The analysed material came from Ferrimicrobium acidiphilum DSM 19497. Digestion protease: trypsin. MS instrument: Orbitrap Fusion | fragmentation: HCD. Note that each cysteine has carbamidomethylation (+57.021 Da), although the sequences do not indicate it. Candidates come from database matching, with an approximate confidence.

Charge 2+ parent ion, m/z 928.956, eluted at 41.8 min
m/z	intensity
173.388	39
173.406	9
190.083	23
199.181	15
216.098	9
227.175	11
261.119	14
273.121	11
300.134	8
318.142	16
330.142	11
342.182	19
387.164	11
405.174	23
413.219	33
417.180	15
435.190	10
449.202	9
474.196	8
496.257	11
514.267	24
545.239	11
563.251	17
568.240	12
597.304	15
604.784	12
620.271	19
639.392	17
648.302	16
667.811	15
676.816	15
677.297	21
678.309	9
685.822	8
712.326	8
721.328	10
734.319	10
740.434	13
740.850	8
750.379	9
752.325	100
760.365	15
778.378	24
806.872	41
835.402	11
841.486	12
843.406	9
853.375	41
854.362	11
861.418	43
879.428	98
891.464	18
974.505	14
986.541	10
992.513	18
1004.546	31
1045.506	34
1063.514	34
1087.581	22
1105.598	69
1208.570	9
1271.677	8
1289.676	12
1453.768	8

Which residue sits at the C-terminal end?
G (glycine).

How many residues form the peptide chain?
A total of 19 residues.

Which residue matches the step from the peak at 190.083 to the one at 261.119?
The observed gap, 71.036, agrees with the residue mass of alanine (A), 71.037.

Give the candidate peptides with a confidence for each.
1. LLPPFATTYTPSYSGAGGG (0.99)

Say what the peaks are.
- 752.325: y9+
- 1105.598: b10+
- 853.375: y10+
- 413.219: int(PPFA)
- 1004.546: b9+
- 514.267: int(PPFAT)
- 405.174: y6+
- 190.083: y3+
- 1087.581: b10-H2O+
- 342.182: int(PPF)
- 563.251: int(PSYSGA)
- 639.392: b6+
- 318.142: y5+
- 199.181: a2+
- 261.119: y4+
- 740.434: b7+
- 841.486: b8+
- 1289.676: b12+
- 568.240: y7+
- 273.121: int(SGAG)
- 227.175: b2+
- 387.164: y6-H2O+
- 986.541: b9-H2O+
- 734.319: y9-H2O+
- 435.190: int(PSYS)
- 216.098: int(SGA)
- 449.202: int(YTPS)
- 1271.677: b12-H2O+

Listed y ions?
y3, y4, y5, y6, y7, y9 and y10.

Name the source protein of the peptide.
cytochrome-c oxidase (ctaC2, A0A0D8FR91), residues 273 to 291.

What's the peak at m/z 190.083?
At m/z 190.083: y3+, corresponding to the last 3 residues (GGG), charge 1+.